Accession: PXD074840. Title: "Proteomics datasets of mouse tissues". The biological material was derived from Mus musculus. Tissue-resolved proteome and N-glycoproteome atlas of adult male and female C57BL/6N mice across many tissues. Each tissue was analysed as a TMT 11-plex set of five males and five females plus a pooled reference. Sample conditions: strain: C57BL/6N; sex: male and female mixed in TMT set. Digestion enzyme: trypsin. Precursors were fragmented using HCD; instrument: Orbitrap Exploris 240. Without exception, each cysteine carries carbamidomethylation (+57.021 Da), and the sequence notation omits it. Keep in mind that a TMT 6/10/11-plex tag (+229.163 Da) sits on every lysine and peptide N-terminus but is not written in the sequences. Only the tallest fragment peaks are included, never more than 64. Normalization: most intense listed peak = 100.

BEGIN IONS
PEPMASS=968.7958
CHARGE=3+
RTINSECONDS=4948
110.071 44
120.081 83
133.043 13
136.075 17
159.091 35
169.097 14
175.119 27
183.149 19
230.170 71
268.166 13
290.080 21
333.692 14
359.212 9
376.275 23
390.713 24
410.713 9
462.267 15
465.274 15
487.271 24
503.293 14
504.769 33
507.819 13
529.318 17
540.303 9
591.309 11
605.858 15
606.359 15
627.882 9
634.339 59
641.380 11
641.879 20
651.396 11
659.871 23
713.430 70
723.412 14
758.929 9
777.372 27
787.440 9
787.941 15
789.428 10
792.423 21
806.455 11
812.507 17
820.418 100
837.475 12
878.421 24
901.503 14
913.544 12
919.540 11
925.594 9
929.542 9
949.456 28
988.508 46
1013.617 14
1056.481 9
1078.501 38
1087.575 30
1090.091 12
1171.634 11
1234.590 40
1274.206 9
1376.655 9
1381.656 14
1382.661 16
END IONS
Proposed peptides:
* EQFWPAVCEFFGVEATGEESSIR | 99%
Modifications: only the fixed ones; Matched intensity: 55%; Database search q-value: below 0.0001; Observed mass: 2903.366 Da
Peaks accounted for:
| m/z | ion |
|---|---|
| 120.08 | imm(F) |
| 133.04 | imm(C(cam)) |
| 159.09 | imm(W) |
| 169.10 | internal PA |
| 175.12 | y(1) |
| 230.17 | intact tag |
| 268.17 | internal PAV |
| 290.08 | internal CE |
| 359.21 | b(1) |
| 462.27 | y(4) |
| 487.27 | b(2) |
| 591.31 | y(5) |
| 634.34 | b(3) |
| 777.37 | y(7) |
| 792.42 | a(4) |
| 820.42 | b(4) |
| 878.42 | y(8) |
| 949.46 | y(9) |
| 988.51 | b(6) |
| 1078.50 | y(10) |
| 1087.58 | b(7) |
| 1234.59 | y(12) |
| 1376.66 | b(9) |
| 1381.66 | y(13) |
| 1382.66 | y(13) isotope |